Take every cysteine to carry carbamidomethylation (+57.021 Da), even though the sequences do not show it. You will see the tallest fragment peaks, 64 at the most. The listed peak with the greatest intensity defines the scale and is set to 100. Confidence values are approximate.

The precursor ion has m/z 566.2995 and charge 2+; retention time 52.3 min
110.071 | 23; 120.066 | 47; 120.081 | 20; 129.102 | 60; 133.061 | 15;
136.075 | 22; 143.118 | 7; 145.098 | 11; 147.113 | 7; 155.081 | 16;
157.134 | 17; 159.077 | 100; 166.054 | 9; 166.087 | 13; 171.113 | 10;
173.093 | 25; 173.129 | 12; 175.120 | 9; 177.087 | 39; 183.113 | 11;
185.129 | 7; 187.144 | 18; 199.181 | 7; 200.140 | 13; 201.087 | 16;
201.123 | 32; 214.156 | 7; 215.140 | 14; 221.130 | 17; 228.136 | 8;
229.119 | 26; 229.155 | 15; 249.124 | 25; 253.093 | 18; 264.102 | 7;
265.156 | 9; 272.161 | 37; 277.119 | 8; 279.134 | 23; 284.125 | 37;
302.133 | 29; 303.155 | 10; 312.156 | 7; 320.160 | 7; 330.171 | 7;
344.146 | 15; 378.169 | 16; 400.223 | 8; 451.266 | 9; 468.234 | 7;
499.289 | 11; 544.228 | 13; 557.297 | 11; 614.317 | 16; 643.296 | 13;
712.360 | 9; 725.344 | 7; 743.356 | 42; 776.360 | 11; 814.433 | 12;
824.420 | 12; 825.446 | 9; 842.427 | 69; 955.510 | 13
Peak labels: 120.066 = y1+, 159.077 = y2-H2O+, 177.087 = y2+, 183.113 = b2-NH3+, 200.140 = b2+, 272.161 = y3-H2O+, 344.146 = int EVD, 400.223 = b4+, 499.289 = b5+, 557.297 = prec-H2O++, 614.317 = b6+, 725.344 = b7-H2O+, 743.356 = b7+, 814.433 = a8+, 824.420 = b8-H2O+, 842.427 = b8+, 955.510 = b9+
Shortlist:
  AKAEVDEVLGT (prob. 0.99)
Modifications: none | Matched intensity: 39% | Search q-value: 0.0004 | Precursor neutral mass: 1130.584 Da

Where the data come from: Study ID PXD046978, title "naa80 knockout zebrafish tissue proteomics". The sample material stems from Danio rerio. Conditions of this sample: material: gut; genotype: wild type. The proteins underwent trypsin digestion. Data were collected with HCD fragmentation on Orbitrap Exploris 480.